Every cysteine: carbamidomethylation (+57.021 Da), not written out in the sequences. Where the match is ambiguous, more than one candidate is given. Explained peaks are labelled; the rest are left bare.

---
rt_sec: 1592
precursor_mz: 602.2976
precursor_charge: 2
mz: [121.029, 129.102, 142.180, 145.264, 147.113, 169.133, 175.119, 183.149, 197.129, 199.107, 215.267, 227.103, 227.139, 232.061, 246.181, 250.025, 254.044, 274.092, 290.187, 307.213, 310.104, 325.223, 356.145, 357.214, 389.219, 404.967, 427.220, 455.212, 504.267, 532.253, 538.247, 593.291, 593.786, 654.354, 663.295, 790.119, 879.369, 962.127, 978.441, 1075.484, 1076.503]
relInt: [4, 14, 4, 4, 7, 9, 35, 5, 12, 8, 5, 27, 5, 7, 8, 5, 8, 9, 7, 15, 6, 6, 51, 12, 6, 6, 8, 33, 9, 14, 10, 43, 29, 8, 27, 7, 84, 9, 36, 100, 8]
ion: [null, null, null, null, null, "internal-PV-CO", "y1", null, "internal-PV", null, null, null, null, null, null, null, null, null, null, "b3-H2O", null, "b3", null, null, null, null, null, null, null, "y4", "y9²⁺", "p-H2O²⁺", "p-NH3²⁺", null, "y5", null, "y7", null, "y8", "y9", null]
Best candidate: KPVSEMPMER
Reliability: very strong
Mods: none; Elemental formula: C50H86N14O16S2; Precursor error: +1.6 ppm; Matched intensity: 59%; Protein match: Ephrin-B3 (EFNB3, Q15768); Observed mass: 1202.581 Da; Order not shown by the fragments: S4-E5, P7-E9

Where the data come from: Taxonomy: Homo sapiens. Enzymatic digestion was performed using trypsin. Ions fragmented via HCD.